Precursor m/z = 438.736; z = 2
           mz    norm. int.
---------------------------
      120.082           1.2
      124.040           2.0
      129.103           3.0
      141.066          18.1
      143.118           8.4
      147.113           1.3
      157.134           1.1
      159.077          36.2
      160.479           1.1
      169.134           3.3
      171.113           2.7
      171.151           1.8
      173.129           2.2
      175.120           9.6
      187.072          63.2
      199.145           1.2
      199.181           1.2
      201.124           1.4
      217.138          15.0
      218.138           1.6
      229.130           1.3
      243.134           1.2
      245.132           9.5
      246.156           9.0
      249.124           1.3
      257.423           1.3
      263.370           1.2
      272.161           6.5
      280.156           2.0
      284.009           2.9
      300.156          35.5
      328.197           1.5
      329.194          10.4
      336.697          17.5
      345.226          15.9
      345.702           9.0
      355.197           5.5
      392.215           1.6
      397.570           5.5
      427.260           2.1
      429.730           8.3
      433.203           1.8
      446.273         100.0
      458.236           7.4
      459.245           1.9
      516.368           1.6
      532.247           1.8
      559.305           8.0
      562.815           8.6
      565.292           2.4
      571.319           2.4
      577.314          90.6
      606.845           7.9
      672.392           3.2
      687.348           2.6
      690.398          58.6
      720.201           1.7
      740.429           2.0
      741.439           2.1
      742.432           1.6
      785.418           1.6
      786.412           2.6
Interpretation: GELMTVAR, probability 99%
Modified residues: none | Theoretical neutral mass: 875.4535 Da | Intensity explained: 82% | Species: Homo sapiens | Measured neutral mass: 875.457 Da | Residues whose order the peaks leave open: G1-E2
Peak labels: 143.118 internal VA-CO; 159.077 a2; 171.113 internal VA; 173.129 internal TV-CO; 175.120 y1; 187.072 b2; 201.124 internal TV; 217.138 internal LM-CO; 229.130 y2-NH3; 243.134 internal EL; 245.132 internal LM; 246.156 y2; 272.161 a3; 280.156 y5-H2O++; 300.156 b3; 328.197 y3-NH3; 336.697 y6-H2O++; 345.226 y3; 345.702 y6++; 429.730 precursor-H2O++; 446.273 y4; 532.247 b5; 559.305 y5-H2O; 577.314 y5; 672.392 y6-H2O; 690.398 y6

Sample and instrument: Organism: Homo sapiens. Frag. method: HCD.